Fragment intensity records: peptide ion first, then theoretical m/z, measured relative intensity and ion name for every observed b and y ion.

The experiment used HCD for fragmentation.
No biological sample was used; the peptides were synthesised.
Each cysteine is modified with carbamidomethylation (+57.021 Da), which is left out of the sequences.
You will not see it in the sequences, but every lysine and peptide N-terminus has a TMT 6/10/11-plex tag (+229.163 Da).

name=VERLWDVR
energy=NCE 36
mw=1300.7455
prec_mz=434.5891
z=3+
#Ion m/z  norm. int.  label
175.119  68  y1
274.187  100  y2
307.695  19  b3++
329.239  14  b1
364.237  2  b4++
389.214  19  y3
422.743  6  y6++
457.276  7  b5++
458.281  19  b2
487.264  5  y7++
514.790  90  b6++
575.294  22  y4
688.378  9  y5

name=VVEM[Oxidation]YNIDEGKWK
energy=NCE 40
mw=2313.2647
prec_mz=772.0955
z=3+
#Ion m/z  norm. int.  label
329.239  100  b1
376.276  45  y1
428.307  48  b2
460.310  5  y3++
488.821  28  y4++
553.342  54  y5++
557.350  65  b3
562.355  41  y2
610.856  10  y6++
667.398  8  y7++
704.385  11  b4
724.419  9  y8++
805.951  13  y9++
867.448  3  b5
943.990  1  y11++
976.634  16  y4
981.491  3  b6
1094.575  1  b7
1105.677  13  y5
1209.602  2  b8
1220.704  21  y6
1333.788  7  y7
1447.831  6  y8
1610.894  2  y9

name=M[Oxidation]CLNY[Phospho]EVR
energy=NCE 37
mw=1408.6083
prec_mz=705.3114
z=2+
#Ion m/z  norm. int.  label
175.119  83  y1
274.187  100  y2
377.206  8  b1
403.230  4  y3
537.236  6  b2
646.260  5  y4
650.320  10  b3
760.303  8  y5
764.363  8  b4
873.387  16  y6
1007.393  3  b5
1033.417  13  y7
1136.436  6  b6
1235.504  2  b7

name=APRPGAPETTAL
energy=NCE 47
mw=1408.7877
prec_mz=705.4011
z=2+
#Ion m/z  norm. int.  label
132.102  44  y1
203.139  31  y2
301.207  100  b1
304.187  2  y3
390.240  11  b6++
398.260  5  b2
405.234  2  y4
438.766  12  b7++
503.288  43  b8++
534.277  2  y5
553.811  13  b9++
554.361  9  b3
604.335  6  b10++
631.330  6  y6
639.854  1  b11++
708.435  6  b5
779.473  6  b6
856.441  4  y9
1005.568  10  b8
1106.616  1  b9
1109.595  7  y11
1207.663  2  b10

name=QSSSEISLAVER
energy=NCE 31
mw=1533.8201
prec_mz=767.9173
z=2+
#Ion m/z  norm. int.  label
175.119  100  y1
358.229  67  b1
445.261  25  b2
532.293  9  b3
674.383  21  y6
748.367  52  b5
787.467  39  y7
861.452  29  b6
948.484  22  b7
1003.542  11  y9
1061.568  21  b8
1090.574  32  y10
1132.605  45  b9
1177.606  87  y11
1231.673  24  b10
1360.716  51  b11

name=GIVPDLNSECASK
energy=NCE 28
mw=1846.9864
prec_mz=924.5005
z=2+
#Ion m/z  norm. int.  label
287.192  9  b1
376.276  14  y1
400.276  51  b2
463.308  11  y2
499.344  100  b3
534.345  7  y3
675.332  9  y10++
694.376  12  y4
711.424  38  b5
724.866  4  y11++
823.418  3  y5
824.508  7  b6
910.450  9  y6
938.551  6  b7
1024.493  8  y7
1137.577  24  y8
1154.625  4  b9
1252.604  2  y9
1314.656  2  b10
1349.657  45  y10
1385.693  2  b11
1448.725  7  y11

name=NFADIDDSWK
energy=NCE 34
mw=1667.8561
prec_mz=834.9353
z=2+
#Ion m/z  norm. int.  label
344.213  51  b1
376.276  47  y1
491.282  36  b2
562.319  27  b3
649.387  100  y3
677.346  99  b4
764.414  48  y4
790.430  18  b5
879.441  26  y5
905.457  45  b6
992.525  47  y6
1020.484  70  b7
1107.516  36  b8
1178.589  22  y8
1293.595  8  b9
1325.657  19  y9

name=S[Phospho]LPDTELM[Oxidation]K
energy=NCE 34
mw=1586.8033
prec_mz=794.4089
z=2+
#Ion m/z  norm. int.  label
376.276  94  y1
397.169  100  b1
510.253  12  b2
523.311  16  y2
539.786  9  y7++
636.395  18  y3
765.438  6  y4
866.485  25  y5
952.423  6  b6
981.512  6  y6
1065.507  5  b7
1078.565  51  y7
1191.649  11  y8

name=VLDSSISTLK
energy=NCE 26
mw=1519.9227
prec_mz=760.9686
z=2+
#Ion m/z  norm. int.  label
329.239  52  b1
376.276  39  y1
442.323  26  b2
489.360  13  y2
557.350  100  b3
590.407  11  y3
644.382  11  b4
677.440  32  y4
731.414  14  b5
790.524  10  y5
844.498  17  b6
877.556  10  y6
931.530  8  b7
964.588  63  y7
1032.578  5  b8
1079.615  17  y8
1145.661  9  b9
1192.699  29  y9

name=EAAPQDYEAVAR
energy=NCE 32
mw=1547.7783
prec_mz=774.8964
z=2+
#Ion m/z  norm. int.  label
175.119  31  y1
246.156  5  y2
345.224  3  y3
359.213  46  b1
416.262  33  y4
430.250  49  b2
501.287  100  b3
524.757  4  y9++
545.304  3  y5
598.340  2  b4
708.367  88  y6
726.398  12  b5
823.394  8  y7
841.425  78  b6
951.453  3  y8
1004.489  7  b7
1048.506  88  y9
1119.543  26  y10
1133.531  20  b8
1190.580  41  y11
1204.568  14  b9
1303.637  10  b10
1374.674  12  b11

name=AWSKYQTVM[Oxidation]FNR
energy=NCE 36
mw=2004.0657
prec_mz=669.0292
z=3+
#Ion m/z  norm. int.  label
175.119  74  y1
289.162  11  y2
301.207  63  b1
436.230  21  y3
466.292  58  b4++
487.287  26  b2
547.824  42  b5++
574.319  16  b3
611.853  74  b6++
662.377  100  b7++
711.911  84  b8++
785.429  21  b9++
852.940  11  y11++
915.984  11  b11++

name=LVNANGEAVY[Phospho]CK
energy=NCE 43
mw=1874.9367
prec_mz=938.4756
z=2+
#Ion m/z  norm. int.  label
343.254  100  b1
376.276  27  y1
442.323  42  b2
536.306  25  y2
556.366  38  b3
627.403  14  b4
741.446  13  b5
779.336  16  y3
798.467  10  b6
878.404  6  y4
927.510  19  b7
949.442  6  y5
998.547  12  b8
1097.615  3  b9
1135.506  3  y7